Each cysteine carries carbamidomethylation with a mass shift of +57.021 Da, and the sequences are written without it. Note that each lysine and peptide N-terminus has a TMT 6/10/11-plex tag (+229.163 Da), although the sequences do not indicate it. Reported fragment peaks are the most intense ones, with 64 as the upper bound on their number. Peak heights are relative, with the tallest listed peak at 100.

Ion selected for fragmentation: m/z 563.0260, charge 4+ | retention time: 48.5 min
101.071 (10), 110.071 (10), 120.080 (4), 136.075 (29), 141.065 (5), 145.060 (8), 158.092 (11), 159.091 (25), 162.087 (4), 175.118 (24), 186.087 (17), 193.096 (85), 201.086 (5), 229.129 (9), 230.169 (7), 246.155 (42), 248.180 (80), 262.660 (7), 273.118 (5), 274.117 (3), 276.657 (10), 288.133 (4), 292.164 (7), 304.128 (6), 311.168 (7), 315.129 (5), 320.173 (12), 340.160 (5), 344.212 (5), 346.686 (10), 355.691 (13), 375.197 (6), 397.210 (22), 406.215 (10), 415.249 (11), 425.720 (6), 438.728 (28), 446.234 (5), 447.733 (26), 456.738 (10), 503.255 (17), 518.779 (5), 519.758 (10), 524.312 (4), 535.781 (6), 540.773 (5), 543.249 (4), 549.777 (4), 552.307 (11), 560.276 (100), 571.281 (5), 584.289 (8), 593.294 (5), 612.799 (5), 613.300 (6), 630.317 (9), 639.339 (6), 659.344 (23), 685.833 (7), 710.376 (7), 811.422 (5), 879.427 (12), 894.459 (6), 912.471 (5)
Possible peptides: unknown

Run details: The analysed material came from Mus musculus. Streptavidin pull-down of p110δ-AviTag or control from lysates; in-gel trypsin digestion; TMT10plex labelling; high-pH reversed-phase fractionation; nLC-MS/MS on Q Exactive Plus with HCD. Recorded for this sample: material: CD4+ T cell blasts; extract: streptavidin affinity purification; mixed: p110δ-AviTag vs control pull-down, unstimulated vs TCR-stimulated. The peptides come from proteins digested with trypsin. Setup: Q Exactive Plus, HCD.